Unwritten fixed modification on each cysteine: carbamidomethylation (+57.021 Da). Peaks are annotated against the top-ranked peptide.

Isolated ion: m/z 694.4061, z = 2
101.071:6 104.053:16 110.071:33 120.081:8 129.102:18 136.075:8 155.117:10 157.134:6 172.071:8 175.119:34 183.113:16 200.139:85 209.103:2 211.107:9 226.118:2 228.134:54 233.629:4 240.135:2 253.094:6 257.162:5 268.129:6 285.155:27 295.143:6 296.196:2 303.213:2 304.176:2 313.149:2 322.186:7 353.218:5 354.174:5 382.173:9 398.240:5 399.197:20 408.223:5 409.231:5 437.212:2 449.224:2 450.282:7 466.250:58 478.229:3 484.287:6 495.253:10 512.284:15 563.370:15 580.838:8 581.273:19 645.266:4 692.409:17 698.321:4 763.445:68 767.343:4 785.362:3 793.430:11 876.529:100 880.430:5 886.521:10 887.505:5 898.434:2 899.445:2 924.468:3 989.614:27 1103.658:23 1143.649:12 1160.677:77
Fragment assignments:
175.12: y1
303.21: y2
450.28: y3
563.37: y4
692.41: y5
763.45: y6
876.53: y7
989.61: y8
1103.66: y9
1160.68: y10
580.84: y10 2+
228.13: b2
285.16: b3
399.20: b4
512.28: b5
1143.65: y10-NH3
211.11: b2-NH3
268.13: b3-NH3
382.17: b4-NH3
495.25: b5-NH3
200.14: a2
257.16: a3
484.29: a5
172.07: GN internal
398.24: LGNI internal
120.08: imm. F
Best candidate: NLGNIIAEIFKR
Probability: 0.99
Next best: none
Elemental formula: C63H106N18O17; Calculated monoisotopic mass: 1386.7983 Da; Explained intensity: 68%; Protein match: DNA-directed RNA polymerase subunit beta' (rpoC, Q8DS47); Taxon: Streptococcus mutans; Precursor neutral mass: 1386.798 Da; Order taken from the database: N1-L2
Looks chimeric with: ALHDNFSIKEGLMTTIHAYTGDQMVLDGPHR, 5+, precursor 694.34. Ions: b3 322.19, y3 409.23, b4 437.21, y4 466.25, b6 698.32, b7 785.36, y7 793.43, y8 924.47

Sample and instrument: Taxon: Streptococcus mutans serotype C. Experimental condition: material: cytoplasmic membrane; medium: Terleckyj defined medium; genotype: srtA deletion. Enzymatic digestion was performed using trypsin. MS used: Q Exactive HF.